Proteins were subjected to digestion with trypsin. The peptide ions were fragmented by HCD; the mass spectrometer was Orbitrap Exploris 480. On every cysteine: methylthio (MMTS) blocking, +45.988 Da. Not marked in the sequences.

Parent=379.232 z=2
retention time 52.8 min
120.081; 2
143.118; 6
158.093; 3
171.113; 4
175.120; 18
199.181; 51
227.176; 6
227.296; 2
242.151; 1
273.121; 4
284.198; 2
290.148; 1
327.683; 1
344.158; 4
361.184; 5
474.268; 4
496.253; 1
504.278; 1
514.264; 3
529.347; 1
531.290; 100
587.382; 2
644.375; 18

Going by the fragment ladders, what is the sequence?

A neutral mass of 756.449 Da follows from the precursor at m/z 379.232 with charge 2+.

With water plus a proton (19.018) as the starting point, the y ladder from the C-terminus reads:
y1 175.120: +156.102 = R
y2 290.148: +115.028 = D
y3 361.184: +71.036 = A
y4 474.268: +113.084 = L/I
y5 531.290: +57.022 = G
y6 644.375: +113.085 = L/I
Subtract the last y ion from the whole peptide (MH+): 113.08 = L/I

Stepping through the b ions from the N-terminus, beginning from a proton (1.007):
b2 227.176: +226.169 = a mass that would fit L/I + L/I
b3 284.198: +57.022 = G

The matched peptide is LIGLADR, calculated mass 756.449 Da. These steps cannot tell L from I.

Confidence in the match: confident, 99%
Fragment matches: 143.12 IG-CO internal, 158.09 y1-NH3+, 171.11 IG internal, 175.12 y1+, 199.18 a2+, 227.18 b2+, 242.15 GLA internal, 273.12 y2-NH3+, 284.20 b3+, 290.15 y2+, 344.16 y3-NH3+, 361.18 y3+, 474.27 y4+, 514.26 y5-NH3+, 531.29 y5+, 644.38 y6+